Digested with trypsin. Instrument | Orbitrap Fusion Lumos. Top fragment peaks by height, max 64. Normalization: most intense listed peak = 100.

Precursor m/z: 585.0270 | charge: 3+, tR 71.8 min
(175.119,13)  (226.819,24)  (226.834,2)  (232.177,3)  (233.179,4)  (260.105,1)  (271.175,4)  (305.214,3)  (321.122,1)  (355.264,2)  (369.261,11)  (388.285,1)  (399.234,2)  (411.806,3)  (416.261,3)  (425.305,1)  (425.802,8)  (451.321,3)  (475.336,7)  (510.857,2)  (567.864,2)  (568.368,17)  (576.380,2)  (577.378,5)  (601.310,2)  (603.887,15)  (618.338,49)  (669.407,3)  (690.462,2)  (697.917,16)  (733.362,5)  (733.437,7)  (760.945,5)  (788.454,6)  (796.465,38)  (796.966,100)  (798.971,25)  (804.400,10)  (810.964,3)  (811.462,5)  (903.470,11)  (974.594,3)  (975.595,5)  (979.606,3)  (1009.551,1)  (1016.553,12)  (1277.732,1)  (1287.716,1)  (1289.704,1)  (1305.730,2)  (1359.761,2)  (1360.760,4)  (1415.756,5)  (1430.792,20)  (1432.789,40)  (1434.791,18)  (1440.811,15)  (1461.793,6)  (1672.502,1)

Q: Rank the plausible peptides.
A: [TMTpro]-K[TMTpro]IVADAMGALR (prob. 99%)

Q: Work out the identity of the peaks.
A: 175.119 = y1, 260.105 = internal-AMG, 271.175 = y2-NH3, 305.214 = cleaved tag, 369.261 = b1++, 399.234 = y4-NH3, 416.261 = y4, 425.802 = b2++, 475.336 = b3++, 510.857 = b4++, 568.368 = b5++, 601.310 = y6-NH3, 603.887 = b6++, 618.338 = y6, 669.407 = b7++, 697.917 = b8++, 733.362 = y7, 733.437 = b9++, 804.400 = y8, 903.470 = y9, 1016.553 = y10